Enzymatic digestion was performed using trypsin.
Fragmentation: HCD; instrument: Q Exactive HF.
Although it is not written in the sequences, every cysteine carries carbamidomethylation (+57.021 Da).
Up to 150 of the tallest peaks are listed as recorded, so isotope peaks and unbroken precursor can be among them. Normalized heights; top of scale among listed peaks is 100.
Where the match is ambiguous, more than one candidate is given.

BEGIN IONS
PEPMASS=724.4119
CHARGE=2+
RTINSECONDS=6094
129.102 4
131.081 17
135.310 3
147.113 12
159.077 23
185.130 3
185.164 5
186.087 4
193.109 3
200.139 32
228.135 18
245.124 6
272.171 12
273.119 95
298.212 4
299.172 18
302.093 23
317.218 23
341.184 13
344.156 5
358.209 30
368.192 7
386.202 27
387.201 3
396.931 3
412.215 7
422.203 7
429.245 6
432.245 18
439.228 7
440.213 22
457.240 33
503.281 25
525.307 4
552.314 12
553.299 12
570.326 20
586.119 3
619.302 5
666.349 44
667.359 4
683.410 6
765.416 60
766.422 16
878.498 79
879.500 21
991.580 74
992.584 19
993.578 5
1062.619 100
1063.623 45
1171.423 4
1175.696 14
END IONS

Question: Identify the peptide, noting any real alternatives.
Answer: SANIALLVYADGIK
Conf.: 0.99

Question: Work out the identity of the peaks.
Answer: y1 147.113; y3 317.218; y4 432.245; y5 503.281; y6 666.349; y7 765.416; y8 878.498; y9 991.580; y10 1062.619; y11 1175.696; b2 159.077; b3 273.119; b4 386.202; b5 457.240; b6 570.326; b7 683.410; y1-H2O 129.102; b4-H2O 368.192; b5-H2O 439.228; b5-NH3 440.213; b6-H2O 552.314; b6-NH3 553.299; a2 131.081; a3 245.124; a4 358.209; a5 429.245; int(IA) 185.130; int(AN) 186.087; int(NI-CO) 200.139; int(NI) 228.135; int(IAL) 298.212; int(ANI) 299.172; y7 M+1 766.422; y8 M+1 879.500; y9 M+1 992.584; y9 M+2 993.578; y10 M+1 1063.623

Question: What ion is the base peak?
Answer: That peak, m/z 1062.619, is y10: the last 10 residues (ALLVYADGIK), charge 1+.